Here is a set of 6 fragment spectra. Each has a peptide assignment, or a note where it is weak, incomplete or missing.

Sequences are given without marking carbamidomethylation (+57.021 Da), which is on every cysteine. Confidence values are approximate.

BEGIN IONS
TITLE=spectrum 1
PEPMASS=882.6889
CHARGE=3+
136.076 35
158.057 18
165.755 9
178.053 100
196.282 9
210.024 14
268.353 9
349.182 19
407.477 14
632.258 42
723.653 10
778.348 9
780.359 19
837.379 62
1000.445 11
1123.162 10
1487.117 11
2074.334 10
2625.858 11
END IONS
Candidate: GSYGGGDGGYNGFGGDGGNYGGGPGYSSR (60%) / other (40%)
Identified fragments: y3 (349.18) | y8 (780.36) | y9 (837.38) | y10 (1000.45) | Y immonium (136.08)

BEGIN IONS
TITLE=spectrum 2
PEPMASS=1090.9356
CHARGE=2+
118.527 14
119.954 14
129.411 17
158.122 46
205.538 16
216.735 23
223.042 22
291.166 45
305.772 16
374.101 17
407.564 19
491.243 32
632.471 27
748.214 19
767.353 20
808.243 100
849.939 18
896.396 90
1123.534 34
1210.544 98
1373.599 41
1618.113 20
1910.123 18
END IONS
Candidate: (ac)-MEDM(ox)NEYSNIEEFAEGSK (75%) / (ac)-M(ox)EDMNEYSNIEEFAEGSK (15%)
The fragments leave the site open.
Identified fragments, assuming the first: y3 (291.17) | y5 (491.24) | y7 (767.35) | y8 (896.40) | y10 (1123.53) | y11 (1210.54) | y12 (1373.60) | b6 (808.24)

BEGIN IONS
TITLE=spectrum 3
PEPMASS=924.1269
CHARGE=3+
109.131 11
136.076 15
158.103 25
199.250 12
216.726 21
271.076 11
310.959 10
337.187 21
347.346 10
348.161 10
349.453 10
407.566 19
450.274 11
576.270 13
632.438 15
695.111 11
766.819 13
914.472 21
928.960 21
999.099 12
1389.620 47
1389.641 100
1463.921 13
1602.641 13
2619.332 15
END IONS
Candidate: M(ox)SLVEPQIPGISIPTDTSNMDLNGPK (60%) / other (40%)
Identified fragments: y13 (1389.64) | y18++ (928.96) | b3 (348.16) | b5 (576.27) | b8 (914.47)

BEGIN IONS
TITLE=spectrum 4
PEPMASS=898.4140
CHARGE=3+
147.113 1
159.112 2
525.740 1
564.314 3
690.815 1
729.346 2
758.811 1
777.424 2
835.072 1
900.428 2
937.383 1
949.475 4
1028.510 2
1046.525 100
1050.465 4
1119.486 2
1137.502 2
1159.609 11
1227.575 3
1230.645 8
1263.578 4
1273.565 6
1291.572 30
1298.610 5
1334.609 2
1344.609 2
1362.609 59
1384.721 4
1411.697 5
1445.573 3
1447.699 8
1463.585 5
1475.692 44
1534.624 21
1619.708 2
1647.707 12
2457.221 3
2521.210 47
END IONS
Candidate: LMYEHNLQRTACNM(ox)TYGSFGGVK (40%) / LM(ox)YEHNLQRTACNMTYGSFGGVK (20%) / other (40%)
The fragments leave the site open.
Identified fragments, assuming the first: y1 (147.11) | b17++ (1050.47) | y15-NH3 (1647.71)

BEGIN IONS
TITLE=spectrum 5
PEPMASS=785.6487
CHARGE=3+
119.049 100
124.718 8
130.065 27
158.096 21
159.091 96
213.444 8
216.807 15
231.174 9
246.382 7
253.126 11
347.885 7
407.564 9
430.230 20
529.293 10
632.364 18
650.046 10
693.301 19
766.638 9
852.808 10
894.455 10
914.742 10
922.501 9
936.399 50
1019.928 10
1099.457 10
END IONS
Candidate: unassigned

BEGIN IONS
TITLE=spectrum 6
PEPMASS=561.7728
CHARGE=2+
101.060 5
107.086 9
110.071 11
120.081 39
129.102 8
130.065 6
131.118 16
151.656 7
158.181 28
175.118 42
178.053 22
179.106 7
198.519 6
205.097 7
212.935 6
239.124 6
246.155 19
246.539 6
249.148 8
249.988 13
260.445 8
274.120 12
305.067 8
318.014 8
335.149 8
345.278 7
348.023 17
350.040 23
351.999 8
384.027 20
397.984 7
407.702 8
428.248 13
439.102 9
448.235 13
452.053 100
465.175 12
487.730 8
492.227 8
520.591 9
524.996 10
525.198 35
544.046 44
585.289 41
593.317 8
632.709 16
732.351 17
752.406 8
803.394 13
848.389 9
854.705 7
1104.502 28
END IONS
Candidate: no peptide assigned

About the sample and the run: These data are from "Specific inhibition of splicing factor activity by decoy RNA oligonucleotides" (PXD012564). Sample species: Homo sapiens. The proteins had been digested by trypsin. Instrument of acquisition: Q Exactive. Fragment m/z values are singly charged equivalents where a charge could be assigned, and as recorded otherwise.